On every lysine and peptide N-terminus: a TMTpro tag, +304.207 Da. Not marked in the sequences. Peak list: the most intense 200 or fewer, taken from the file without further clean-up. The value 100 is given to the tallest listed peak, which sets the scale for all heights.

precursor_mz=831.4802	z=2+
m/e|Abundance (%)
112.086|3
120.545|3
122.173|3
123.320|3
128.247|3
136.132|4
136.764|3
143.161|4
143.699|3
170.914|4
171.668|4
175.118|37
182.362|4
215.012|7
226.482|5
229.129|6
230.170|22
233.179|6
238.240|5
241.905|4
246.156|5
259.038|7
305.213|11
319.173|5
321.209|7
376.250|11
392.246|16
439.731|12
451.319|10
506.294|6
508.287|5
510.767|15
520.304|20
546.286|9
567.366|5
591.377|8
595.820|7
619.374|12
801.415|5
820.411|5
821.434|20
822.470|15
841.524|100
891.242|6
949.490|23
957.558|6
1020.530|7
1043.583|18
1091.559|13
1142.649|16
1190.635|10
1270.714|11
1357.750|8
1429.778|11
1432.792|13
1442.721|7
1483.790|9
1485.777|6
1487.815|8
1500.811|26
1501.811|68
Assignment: SQVSDGAAAVLLAR (firm, 99%)
Molecular formula: C65[13C]7H125N19[15N]2O23; Theoretical neutral mass: 1660.9433 Da; Error: +1.5 ppm; Bonds covered: 10 of 13; Precursor neutral mass: 1660.946 Da
Matched peaks:
112.09 → imm. R-NH3
175.12 → y1
229.13 → y2-NH3
246.16 → y2
305.21 → whole tag
392.25 → b1
520.30 → b2
591.38 → a3
619.37 → b3
821.43 → b5
822.47 → precursor-H2O++
841.52 → y9
949.49 → b7
1020.53 → b8
1043.58 → y11
1091.56 → b9
1142.65 → y12
1190.64 → b10
1270.71 → y13
1487.82 → b13

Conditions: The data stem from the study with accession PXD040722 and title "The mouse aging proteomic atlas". The biological source of the sample is Mus musculus. Conditions of this sample: strain: C57BL/6J; genotype: wild type; mixed in run: ages 6, 15, 24 and 30 months. Enzyme: trypsin. Instrument of acquisition: Orbitrap Fusion Lumos.